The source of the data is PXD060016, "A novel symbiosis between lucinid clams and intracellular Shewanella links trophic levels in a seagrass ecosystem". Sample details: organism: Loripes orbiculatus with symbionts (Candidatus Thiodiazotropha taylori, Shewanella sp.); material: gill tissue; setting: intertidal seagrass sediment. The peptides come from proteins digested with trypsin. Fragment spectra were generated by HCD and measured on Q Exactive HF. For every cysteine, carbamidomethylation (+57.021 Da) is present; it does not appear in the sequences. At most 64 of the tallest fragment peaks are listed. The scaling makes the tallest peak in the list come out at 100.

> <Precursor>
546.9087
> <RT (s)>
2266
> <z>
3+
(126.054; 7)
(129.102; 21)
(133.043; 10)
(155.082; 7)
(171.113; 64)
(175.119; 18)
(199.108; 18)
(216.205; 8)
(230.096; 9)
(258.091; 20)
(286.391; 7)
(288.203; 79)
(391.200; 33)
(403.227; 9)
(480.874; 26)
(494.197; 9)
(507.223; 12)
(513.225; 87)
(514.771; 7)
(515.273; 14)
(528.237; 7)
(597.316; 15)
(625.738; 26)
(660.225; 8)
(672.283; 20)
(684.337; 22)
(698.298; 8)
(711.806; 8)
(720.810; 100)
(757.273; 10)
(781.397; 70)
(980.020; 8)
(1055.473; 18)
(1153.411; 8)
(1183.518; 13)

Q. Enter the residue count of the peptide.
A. Residue count: 15.

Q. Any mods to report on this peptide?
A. The answer is no.

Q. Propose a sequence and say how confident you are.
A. TPPCQGGCPSGHDIR, confident

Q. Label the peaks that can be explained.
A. y1 (175.119) | y2 (288.203) | y3 (403.227) | y5 (597.316) | y6 (684.337) | y7 (781.397) | y7^2 (391.200) | y10 (1055.473) | y10^2 (528.237) | y11 (1183.518) | y12^2 (672.283) | y13^2 (720.810) | y13^3 (480.874) | y14^3 (513.225) | b2 (199.108) | b7 (698.298) | y13-H2O^2 (711.806) | a2 (171.113) | PC-CO internal (230.096) | PC internal (258.091) | PSGHD internal (494.197) | PCQGGC internal (660.225) | immonium C(cam) (133.043)